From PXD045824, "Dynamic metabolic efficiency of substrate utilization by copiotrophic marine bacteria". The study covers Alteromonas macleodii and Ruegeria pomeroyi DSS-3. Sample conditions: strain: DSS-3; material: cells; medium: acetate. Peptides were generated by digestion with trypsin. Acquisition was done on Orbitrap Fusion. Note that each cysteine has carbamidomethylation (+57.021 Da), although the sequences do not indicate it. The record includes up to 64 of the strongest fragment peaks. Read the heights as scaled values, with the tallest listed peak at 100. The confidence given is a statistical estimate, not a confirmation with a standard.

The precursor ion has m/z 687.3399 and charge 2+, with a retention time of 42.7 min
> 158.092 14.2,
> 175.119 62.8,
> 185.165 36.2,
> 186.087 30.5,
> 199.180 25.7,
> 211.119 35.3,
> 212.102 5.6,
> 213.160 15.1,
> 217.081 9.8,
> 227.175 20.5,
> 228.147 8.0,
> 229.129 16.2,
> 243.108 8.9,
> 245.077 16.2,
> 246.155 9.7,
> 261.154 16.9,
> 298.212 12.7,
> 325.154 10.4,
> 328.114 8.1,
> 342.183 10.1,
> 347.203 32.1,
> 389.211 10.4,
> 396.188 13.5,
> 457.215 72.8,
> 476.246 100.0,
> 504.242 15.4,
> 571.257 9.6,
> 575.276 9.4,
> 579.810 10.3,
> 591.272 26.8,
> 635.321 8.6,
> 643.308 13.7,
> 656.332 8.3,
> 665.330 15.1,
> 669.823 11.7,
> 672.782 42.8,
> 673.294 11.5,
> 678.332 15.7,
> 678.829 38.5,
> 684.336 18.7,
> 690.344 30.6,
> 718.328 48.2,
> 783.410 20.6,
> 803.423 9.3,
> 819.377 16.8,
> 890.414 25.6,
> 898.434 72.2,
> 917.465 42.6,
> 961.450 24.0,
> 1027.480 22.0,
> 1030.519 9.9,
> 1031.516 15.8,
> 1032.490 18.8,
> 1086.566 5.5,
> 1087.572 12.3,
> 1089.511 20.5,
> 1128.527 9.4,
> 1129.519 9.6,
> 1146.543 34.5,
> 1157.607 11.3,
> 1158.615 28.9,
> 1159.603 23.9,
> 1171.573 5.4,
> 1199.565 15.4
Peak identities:
- 175.12: y1
- 246.16: y2
- 347.20: y3
- 476.25: y4
- 591.27: y5
- 690.34: y6
- 803.42: y7
- 917.47: y8
- 1032.49: y9
- 1146.54: y10
- 228.15: b2
- 342.18: b3
- 457.22: b4
- 571.26: b5
- 684.34: b6
- 783.41: b7
- 898.43: b8
- 1027.48: b9
- 1128.53: b10
- 1199.57: b11
- 158.09: y1-NH3
- 229.13: y2-NH3
- 1129.52: y10-NH3
- 643.31: y11-NH3^2+
- 211.12: b2-NH3
- 1171.57: a11
- 678.33: parent-H2O^2+
- 678.83: parent-NH3^2+
- 185.17: internal LV-CO
- 213.16: internal LV
- 217.08: internal DE-CO
- 245.08: internal DE
Interpretation: ARNDNLVDETAR [near certain, 99%]
Mods: none
Molecular formula: C54H92N20O22
Theoretical neutral mass: 1372.6695 Da
Bonds covered: 10 of 11
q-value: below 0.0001
Taxon: Ruegeria pomeroyi
Observed mass: 1372.665 Da
Order not shown by the fragments: A1-R2